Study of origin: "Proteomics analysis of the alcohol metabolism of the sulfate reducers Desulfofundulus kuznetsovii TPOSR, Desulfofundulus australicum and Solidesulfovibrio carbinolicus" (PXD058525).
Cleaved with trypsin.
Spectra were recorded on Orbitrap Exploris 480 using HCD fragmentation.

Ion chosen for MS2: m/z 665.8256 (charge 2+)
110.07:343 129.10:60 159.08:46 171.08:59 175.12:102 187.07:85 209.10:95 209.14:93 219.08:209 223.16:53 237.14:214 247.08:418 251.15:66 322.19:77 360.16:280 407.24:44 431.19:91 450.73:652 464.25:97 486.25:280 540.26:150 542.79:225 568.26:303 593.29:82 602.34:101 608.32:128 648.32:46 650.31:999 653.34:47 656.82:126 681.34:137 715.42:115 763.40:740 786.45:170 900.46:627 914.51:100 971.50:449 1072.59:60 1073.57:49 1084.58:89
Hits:
1) DMLAHLGETTSR, probability 0.90
Chemical formula: C54H91N17O20S; Precursor mass error: +1.5 ppm; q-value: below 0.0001; Protein: 2-amino-3,7-dideoxy-D-threo-hept-6-ulosonate synthase (C3Y92_17720, A0A4P6HNZ3); Residues: 122-133; Residues whose order the peaks leave open: T9-S11
Marked peaks:
m/z 110.07: imm(H)
m/z 159.08: int GE-CO
m/z 175.12: y1
m/z 187.07: int GE
m/z 209.10: int AH
m/z 219.08: a2
m/z 223.16: int HL-CO
m/z 247.08: b2
m/z 251.15: int HL
m/z 322.19: int LAH
m/z 360.16: b3
m/z 431.19: b4
m/z 450.73: y8++
m/z 464.25: y4
m/z 486.25: y9++
m/z 540.26: a5
m/z 542.79: y10++
m/z 568.26: b5
m/z 593.29: y5
m/z 608.32: y11++
m/z 650.31: y6
m/z 653.34: a6
m/z 656.82: p-H2O++
m/z 681.34: b6
m/z 763.40: y7
m/z 900.46: y8
m/z 971.50: y9
m/z 1084.58: y10